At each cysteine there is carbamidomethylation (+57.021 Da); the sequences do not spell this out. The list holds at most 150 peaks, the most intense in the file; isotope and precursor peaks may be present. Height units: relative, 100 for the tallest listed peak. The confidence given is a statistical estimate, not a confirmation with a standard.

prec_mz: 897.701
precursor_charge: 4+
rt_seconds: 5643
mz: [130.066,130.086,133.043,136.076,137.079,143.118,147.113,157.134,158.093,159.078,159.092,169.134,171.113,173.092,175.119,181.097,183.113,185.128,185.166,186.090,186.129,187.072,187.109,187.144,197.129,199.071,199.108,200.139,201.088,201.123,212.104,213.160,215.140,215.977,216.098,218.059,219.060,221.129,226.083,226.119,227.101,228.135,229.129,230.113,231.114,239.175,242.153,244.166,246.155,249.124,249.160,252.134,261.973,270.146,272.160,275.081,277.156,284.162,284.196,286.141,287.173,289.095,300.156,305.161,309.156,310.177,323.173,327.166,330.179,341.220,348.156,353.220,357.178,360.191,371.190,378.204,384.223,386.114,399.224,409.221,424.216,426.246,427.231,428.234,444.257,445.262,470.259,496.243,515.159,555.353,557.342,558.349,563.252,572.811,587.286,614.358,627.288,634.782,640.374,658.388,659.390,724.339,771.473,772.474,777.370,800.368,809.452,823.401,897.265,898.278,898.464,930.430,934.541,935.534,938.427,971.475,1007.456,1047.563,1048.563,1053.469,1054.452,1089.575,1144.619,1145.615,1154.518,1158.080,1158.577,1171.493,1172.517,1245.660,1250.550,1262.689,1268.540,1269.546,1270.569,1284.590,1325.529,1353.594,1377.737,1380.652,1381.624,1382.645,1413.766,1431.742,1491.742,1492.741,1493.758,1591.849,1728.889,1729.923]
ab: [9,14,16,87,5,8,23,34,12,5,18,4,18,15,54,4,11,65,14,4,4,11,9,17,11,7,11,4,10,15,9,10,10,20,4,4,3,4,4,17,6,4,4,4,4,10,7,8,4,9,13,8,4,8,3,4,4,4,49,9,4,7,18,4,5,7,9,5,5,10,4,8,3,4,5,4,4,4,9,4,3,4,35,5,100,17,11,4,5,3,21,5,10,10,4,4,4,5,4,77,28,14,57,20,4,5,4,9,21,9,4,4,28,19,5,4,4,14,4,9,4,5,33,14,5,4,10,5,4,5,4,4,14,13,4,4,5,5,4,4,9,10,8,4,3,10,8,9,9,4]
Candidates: {"ALVIGEVTSGGCQPPQTYHVDDTNLYLTIPTAR as its M+1 isotope": "fairly high, 85%", "anything else": "very low, 15%"}
Mods: only the fixed ones | Elemental formula: C157H248N42O52S | Protein: Retinol-binding protein 3 (RBP3, P10745) | Species: Homo sapiens | Measured neutral mass: 3586.775 Da (M+1 peak) | Residues the ladder does not order: A1-L2, I4-Q13, P14-Y18, T23-N24, P30-T31
Fragment matches:
* 133.04 = Imm-C(cam)
* 136.08 = Imm-Y
* 137.08 = Imm-Y M+1
* 143.12 = int(IG-CO)
* 157.13 = a2
* 158.09 = y1-NH3
* 159.08 = int(GE-CO)
* 171.11 = int(IG)
* 173.09 = int(TA)
* 175.12 = y1
* 181.10 = int(PT-H2O)
* 183.11 = int(VT-H2O)
* 185.13 = b2
* 185.17 = int(LV-CO)
* 187.07 = int(GE)
* 187.14 = int(LT-CO)
* 197.13 = int(LT-H2O)
* 199.11 = int(PT)
* 200.14 = int(NL-CO)
* 201.12 = int(VT)
* 212.10 = int(QT-H2O)
* 213.16 = int(LV)
* 215.14 = int(LT)
* 216.10 = int(TN)
* 218.06 = int(GC)
* 226.12 = int(QP)
* 228.14 = int(NL)
* 229.13 = y2-NH3
* 230.11 = int(QT)
* 246.16 = y2
* 249.16 = int(LY-CO)
* 252.13 = int(PTA-H2O)
* 270.15 = int(PTA)
* 275.08 = int(GGC)
* 277.16 = int(LY)
* 284.20 = b3
* 286.14 = int(GEV)
* 289.10 = int(CQ)
* 300.16 = int(IGE)
* 309.16 = int(PQT-H2O)
* 323.17 = int(QPP)
* 327.17 = int(PQT)
* 330.18 = y3-NH3
* 360.19 = int(YLT-H2O)
* 378.20 = int(YLT)
* 399.22 = int(VIGE)
* 424.22 = int(PPQT)
* 426.25 = y4-H2O
* 427.23 = y4-NH3
* 428.23 = y4-NH3 M+1
* 444.26 = y4
* 445.26 = y4 M+1
* 557.34 = y5
* 558.35 = y5 M+1
* 572.81 = y10-NH3++
* 587.29 = int(PPQTY)
* 627.29 = int(PQTYH)
* 640.37 = y6-H2O
* 658.39 = y6
* 659.39 = y6 M+1
* 724.34 = int(PPQTYH)
* 771.47 = y7
* 772.47 = y7 M+1
* 934.54 = y8
* 1144.62 = y10-NH3
* 1145.62 = y10-NH3 M+1
* 1154.52 = b22-NH3++
* 1158.08 = y20++
* 1158.58 = y20++ M+1
* 1245.66 = y11-NH3
* 1262.69 = y11
* 1270.57 = b24++
* 1377.74 = y12
* 1492.74 = y13
* 1591.85 = y14
* 1728.89 = y15

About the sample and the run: The material is from Homo sapiens. Label-free shotgun proteomics of aqueous humor from patients with cataract, glaucoma, and pseudoexfoliation syndrome, comparing protein profiles between eye conditions. Twenty-nine samples were each injected about three times. Experimental condition: material: aqueous humor; method: label-free shotgun LC-MS/MS, Q Exactive. Digested with trypsin. Tandem mass spectra were obtained by HCD.